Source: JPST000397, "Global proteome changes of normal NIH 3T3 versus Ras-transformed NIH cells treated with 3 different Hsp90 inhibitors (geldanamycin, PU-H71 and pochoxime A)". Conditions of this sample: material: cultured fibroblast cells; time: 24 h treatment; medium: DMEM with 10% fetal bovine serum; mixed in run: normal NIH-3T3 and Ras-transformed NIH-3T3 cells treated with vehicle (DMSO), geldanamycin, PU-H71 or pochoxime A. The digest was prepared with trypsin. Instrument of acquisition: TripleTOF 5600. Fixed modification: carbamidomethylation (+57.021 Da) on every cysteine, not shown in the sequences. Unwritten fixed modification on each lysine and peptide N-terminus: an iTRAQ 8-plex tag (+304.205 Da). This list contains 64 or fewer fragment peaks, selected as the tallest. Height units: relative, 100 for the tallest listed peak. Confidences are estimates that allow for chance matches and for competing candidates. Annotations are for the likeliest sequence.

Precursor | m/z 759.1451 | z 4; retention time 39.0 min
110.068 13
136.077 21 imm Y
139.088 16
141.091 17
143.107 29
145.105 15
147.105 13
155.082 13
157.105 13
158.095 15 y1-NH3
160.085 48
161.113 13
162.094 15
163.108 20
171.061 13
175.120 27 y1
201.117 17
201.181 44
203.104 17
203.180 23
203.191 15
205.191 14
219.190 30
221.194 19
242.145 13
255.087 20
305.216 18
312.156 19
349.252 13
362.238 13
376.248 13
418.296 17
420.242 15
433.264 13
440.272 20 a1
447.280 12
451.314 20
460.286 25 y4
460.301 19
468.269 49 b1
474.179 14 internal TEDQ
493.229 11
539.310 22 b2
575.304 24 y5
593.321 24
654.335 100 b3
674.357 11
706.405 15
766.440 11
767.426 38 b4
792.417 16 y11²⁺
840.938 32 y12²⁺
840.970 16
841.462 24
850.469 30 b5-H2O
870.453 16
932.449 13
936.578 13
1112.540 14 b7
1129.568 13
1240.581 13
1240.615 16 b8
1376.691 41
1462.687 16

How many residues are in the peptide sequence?
A total of 21 residues.

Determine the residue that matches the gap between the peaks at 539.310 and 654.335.
Taking the difference yields 115.025, in agreement with aspartate (D), residue mass 115.027.

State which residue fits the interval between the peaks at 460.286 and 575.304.
The residue mass of aspartate (D) is 115.027, which matches the gap of 115.018.

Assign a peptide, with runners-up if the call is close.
{"YADLTEDQLPSCESLKDTIAR": "almost certain, 99%"}